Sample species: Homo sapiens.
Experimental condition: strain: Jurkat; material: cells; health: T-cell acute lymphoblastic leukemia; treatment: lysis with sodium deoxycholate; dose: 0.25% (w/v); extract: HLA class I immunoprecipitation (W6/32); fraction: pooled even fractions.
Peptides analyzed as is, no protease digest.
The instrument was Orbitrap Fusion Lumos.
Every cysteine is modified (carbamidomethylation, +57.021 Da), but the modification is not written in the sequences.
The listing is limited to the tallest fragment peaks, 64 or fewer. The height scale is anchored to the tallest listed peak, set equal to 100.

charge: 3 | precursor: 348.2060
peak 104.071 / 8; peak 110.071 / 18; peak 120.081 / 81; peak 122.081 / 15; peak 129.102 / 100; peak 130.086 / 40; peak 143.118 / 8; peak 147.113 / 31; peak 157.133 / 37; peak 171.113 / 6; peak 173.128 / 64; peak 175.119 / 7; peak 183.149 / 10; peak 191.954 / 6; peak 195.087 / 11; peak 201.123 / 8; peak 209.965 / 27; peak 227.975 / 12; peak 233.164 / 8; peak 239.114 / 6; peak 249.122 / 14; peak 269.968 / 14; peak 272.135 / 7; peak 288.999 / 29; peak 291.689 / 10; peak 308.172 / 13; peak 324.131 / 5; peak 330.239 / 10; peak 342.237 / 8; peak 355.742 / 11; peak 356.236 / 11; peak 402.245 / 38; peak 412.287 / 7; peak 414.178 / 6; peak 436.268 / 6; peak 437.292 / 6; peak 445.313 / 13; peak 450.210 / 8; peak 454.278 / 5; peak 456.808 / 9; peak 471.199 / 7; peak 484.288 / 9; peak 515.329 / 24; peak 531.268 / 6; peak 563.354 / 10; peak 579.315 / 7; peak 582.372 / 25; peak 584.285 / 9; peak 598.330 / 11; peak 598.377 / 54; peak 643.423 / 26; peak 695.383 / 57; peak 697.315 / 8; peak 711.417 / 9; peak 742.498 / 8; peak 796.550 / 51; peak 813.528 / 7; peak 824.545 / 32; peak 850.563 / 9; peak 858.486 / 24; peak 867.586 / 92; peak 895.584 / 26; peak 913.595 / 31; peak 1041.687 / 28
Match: ALFEHGLKK [99%]
Formula: C49H79N13O12
Mass error: -0.9 ppm
Share of listed intensity explained: 33%
Backbone bonds with an ion: 5 of 8
Protein: Small G protein signaling modulator 3 (SGSM3, Q96HU1)
Location: 570-578
Taxon: Homo sapiens
Precursor neutral mass: 1041.596 Da
Peak identities: 129.102 = y1-H2O; 120.081 = imm F; 130.086 = y1-NH3; 157.133 = a2; 147.113 = y1; 582.372 = y5; 858.486 = y7; 110.071 = imm H; 445.313 = y4; 308.172 = int HGL; 291.689 = y5^2; 711.417 = y6; 471.199 = int FEHG; 414.178 = int FEH; 436.268 = int HGLK; 324.131 = int EHG